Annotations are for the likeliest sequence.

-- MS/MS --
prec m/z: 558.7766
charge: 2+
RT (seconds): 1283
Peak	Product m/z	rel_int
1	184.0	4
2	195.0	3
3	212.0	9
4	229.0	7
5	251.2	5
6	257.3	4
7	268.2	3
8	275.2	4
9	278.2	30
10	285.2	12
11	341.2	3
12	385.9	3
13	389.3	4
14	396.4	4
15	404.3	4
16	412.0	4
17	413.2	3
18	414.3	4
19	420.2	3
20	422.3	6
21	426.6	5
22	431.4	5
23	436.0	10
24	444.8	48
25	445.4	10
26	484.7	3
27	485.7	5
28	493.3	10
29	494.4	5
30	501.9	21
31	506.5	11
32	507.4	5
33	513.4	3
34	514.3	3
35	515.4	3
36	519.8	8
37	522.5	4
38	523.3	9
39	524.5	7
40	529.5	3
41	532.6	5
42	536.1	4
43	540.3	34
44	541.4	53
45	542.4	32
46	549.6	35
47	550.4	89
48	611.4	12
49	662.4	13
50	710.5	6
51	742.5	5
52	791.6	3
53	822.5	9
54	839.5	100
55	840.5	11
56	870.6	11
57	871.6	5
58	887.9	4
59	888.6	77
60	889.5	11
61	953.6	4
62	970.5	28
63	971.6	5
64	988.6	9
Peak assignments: 278.2 is y2, 506.5 is y4, 662.4 is y5, 791.6 is y6, 396.4 is y6(2+), 888.6 is y7, 444.8 is y7(2+), 501.9 is y8(2+), 229.0 is b2, 611.4 is b5, 710.5 is b6, 839.5 is b7, 970.5 is b8, 389.3 is y3-18, 870.6 is y7-18, 436.0 is y7-18(2+), 212.0 is b2-17, 822.5 is b7-17, 549.6 is precursor-18(2+), 840.5 is b7+i, 889.5 is y7+i, 971.6 is b8+i
Matches:
  NNPERVEMK - 99%
Calculated mass: 1115.5393 Da
Precursor mass error: -0.6 ppm
Bonds covered: 8 of 8
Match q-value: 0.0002
Protein match: Large ribosomal subunit protein bL33C (rpmG3, A6QH94)
Residues: 25-33
Organism: Staphylococcus aureus
Precursor neutral mass: 1115.539 Da
Residues the ladder does not order: none

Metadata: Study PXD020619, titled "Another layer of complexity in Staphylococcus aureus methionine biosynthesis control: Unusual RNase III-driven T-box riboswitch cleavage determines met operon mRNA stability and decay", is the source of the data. The sample derives from Staphylococcus aureus subsp. aureus str. Newman. Cleaved with trypsin. Precursor fragmentation: CID. Expect fragment mass errors of up to 0.5 m/z.